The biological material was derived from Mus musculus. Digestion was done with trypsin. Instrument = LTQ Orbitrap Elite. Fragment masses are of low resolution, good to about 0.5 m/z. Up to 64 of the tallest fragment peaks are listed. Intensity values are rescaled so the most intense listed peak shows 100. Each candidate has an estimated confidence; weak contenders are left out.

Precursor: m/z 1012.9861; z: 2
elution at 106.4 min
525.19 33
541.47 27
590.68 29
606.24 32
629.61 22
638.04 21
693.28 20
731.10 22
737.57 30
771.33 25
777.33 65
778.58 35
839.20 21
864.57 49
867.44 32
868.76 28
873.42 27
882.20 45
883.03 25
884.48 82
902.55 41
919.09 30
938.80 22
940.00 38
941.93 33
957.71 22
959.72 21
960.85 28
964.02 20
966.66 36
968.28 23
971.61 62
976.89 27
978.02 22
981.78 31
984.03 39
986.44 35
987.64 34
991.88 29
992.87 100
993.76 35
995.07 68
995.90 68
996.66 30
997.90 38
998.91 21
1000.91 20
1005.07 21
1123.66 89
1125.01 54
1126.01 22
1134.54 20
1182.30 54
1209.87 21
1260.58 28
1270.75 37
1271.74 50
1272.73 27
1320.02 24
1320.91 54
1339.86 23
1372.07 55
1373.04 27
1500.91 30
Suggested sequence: MMDFETFLPMLQH(cam)ISK
Match confidence: 20%
Alternative assignments: MMDFETFLPM(cam)LQHISK - 15%
Precursor neutral mass: 2023.958 Da
Assigned peaks for the first candidate: b4 (525.19), y4 (541.47), y14++ (882.20), b7-H2O (884.48), b7 (902.55), y9 (1123.66), y10 (1270.75), y11 (1372.07), y11 M+1 (1373.04), y12 (1500.91)